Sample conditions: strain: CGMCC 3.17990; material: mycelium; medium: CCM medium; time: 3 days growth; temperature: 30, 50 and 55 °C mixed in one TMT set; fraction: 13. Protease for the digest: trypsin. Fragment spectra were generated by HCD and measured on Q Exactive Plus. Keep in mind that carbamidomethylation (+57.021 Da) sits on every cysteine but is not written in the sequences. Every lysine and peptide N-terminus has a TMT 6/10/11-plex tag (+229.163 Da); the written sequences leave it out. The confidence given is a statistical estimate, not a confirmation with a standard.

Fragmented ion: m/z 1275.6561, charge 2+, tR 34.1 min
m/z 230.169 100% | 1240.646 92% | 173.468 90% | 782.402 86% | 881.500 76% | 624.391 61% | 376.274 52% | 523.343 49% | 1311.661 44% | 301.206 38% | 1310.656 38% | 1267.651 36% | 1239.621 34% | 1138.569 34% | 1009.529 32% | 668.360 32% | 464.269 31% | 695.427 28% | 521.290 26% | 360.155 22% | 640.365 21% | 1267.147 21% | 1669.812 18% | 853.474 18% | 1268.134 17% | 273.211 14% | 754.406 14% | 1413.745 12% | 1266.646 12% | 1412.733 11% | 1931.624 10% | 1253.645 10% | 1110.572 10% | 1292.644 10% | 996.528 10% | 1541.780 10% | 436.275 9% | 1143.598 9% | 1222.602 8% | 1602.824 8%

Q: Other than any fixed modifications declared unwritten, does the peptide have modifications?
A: Negative.

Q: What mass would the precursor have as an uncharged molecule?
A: 2549.298 Da, found by subtracting 1.00728 from the m/z and multiplying the difference by 2.

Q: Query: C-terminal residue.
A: Lysine, written K.

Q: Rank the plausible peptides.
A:
#1 AYGFNVQETAPFDWATFK - very strong

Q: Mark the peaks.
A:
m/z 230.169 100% tag ion | 1240.646 92% y(8) | 173.468 90% none | 782.402 86% b(5) | 881.500 76% y(5) | 624.391 61% y(3) | 376.274 52% y(1) | 523.343 49% y(2) | 1311.661 44% b(10) M+1 | 301.206 38% b(1) | 1310.656 38% b(10) | 1267.651 36% parent-NH3 2+ M+1 | 1239.621 34% b(9) | 1138.569 34% b(8) | 1009.529 32% b(7) | 668.360 32% b(4) | 464.269 31% b(2) | 695.427 28% y(4) | 521.290 26% b(3) | 360.155 22% int. PFD | 640.365 21% a(4) | 1267.147 21% parent-NH3 2+ | 1669.812 18% b(13) | 853.474 18% none | 1268.134 17% none | 273.211 14% a(1) | 754.406 14% a(5) | 1413.745 12% y(10) M+1 | 1266.646 12% parent-H2O 2+ | 1412.733 11% y(10) | 1931.624 10% none | 1253.645 10% none | 1110.572 10% a(8) | 1292.644 10% b(10)-H2O | 996.528 10% y(6) | 1541.780 10% y(11) | 436.275 9% a(2) | 1143.598 9% y(7) | 1222.602 8% none | 1602.824 8% none

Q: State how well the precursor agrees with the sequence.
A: The error is -0.8 ppm, given a calculated m/z of 1275.6571.

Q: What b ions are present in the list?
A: b1, b2, b3, b4, b5, b7, b8, b9, b10 and b13.

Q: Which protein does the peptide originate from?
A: Glutathione reductase (CTHT_0001910, G0RZ70, Chaetomium thermophilum), residues 72 to 89.

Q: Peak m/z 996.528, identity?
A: m/z 996.528: y(6), the last 6 residues (DWATFK), charge 1+.